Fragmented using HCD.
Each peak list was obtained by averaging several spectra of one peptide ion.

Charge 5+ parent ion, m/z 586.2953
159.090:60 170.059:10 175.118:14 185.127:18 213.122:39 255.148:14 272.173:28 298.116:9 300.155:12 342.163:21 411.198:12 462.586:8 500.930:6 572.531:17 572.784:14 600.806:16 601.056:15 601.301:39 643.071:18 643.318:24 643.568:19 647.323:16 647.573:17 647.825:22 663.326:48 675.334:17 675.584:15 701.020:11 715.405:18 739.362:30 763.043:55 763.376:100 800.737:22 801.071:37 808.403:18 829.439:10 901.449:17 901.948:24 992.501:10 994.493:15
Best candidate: A(+27.99)LEWLADIWWDDKKHYNPSLKDR
Confidence: 99%
Not ruled out: -
Elemental formula: C136H195N35O38; Calculated monoisotopic mass: 2926.4402 Da; Intensity explained: 69%; Bonds covered: 15 of 22; Order taken from the database: A1-L2, K13-H15, P18-D22
Peak labels:
159.090 60 imm. W
170.059 10 unassigned
175.118 14 y1
185.127 18 a2
213.122 39 b2
255.148 14 unassigned
272.173 28 unassigned
298.116 9 unassigned
300.155 12 int. LAD
342.163 21 b3
411.198 12 unassigned
462.586 8 y11^3
500.930 6 y12^3
572.531 17 unassigned
572.784 14 unassigned
600.806 16 unassigned
601.056 15 unassigned
601.301 39 y14^3
643.071 18 unassigned
643.318 24 unassigned
643.568 19 unassigned
647.323 16 unassigned
647.573 17 unassigned
647.825 22 unassigned
663.326 48 y15^3
675.334 17 unassigned
675.584 15 unassigned
701.020 11 y16^3
715.405 18 y6
739.362 30 y17^3
763.043 55 y18^3
763.376 100 y18^3 M+1
800.737 22 y19^3
801.071 37 y19^3 M+1
808.403 18 y13^2
829.439 10 y7
901.449 17 y14^2
901.948 24 y14^2 M+1
992.501 10 y8
994.493 15 y15^2